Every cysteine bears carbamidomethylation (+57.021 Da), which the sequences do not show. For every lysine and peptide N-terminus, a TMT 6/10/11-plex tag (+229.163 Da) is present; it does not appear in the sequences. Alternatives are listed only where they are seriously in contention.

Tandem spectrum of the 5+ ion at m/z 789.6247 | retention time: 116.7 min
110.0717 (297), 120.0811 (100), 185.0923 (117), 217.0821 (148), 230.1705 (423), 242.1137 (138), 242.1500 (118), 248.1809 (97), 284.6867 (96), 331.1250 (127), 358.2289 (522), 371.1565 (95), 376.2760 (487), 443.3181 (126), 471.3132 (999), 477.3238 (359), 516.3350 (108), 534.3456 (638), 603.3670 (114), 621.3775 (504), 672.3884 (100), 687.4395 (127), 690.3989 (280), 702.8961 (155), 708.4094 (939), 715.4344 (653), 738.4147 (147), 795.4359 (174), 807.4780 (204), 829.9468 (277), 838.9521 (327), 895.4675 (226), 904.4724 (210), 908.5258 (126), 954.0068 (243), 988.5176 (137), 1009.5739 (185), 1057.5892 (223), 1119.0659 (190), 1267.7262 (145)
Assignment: QIPFPSGTPLHANSMVSENVIQSTAVTTVSSGTK
Probability: 99%
Mods: only the fixed ones | Elemental formula: C166[13C]8H285N43[15N]2O56S | Calculated mass: 3943.0767 Da | Precursor mass error: +2.6 ppm | Matched intensity: 96% | Bond coverage: 20 of 33 | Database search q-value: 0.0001 | Protein: Aminoacyl tRNA synthase complex-interacting multifunctional protein 1 (AIMP1, Q12904) | Taxon: Homo sapiens
Assignments: {"110.0717": "H immonium", "120.0811": "F immonium", "185.0923": "int(PS)", "217.0821": "int(SE)", "230.1705": "tag ion", "242.1137": "int(PSG)", "242.1500": "int(IQ)", "331.1250": "int(SEN)", "358.2289": "b1", "376.2760": "y1", "443.3181": "a2", "471.3132": "b2", "477.3238": "y2", "516.3350": "y3-H2O", "534.3456": "y3", "603.3670": "y4-H2O", "621.3775": "y4", "687.4395": "a4", "690.3989": "y5-H2O", "702.8961": "b11(2+)", "708.4094": "y5", "715.4344": "b4", "738.4147": "b12(2+)", "795.4359": "b13(2+)", "807.4780": "y6", "829.9468": "b14-H2O(2+)", "838.9521": "b14(2+)", "895.4675": "b15-H2O(2+)", "904.4724": "b15(2+)", "908.5258": "y7", "954.0068": "b16(2+)", "988.5176": "b17-H2O(2+)", "1009.5739": "y8", "1057.5892": "b8", "1119.0659": "b19(2+)", "1267.7262": "b10"}

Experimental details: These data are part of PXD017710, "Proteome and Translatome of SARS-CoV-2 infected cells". This sample is of Homo sapiens origin. Sample conditions: run type: fraction series; material: cells; fraction: 8. enzyme=trypsin. Spectra from Q Exactive HF, fragmentation method HCD.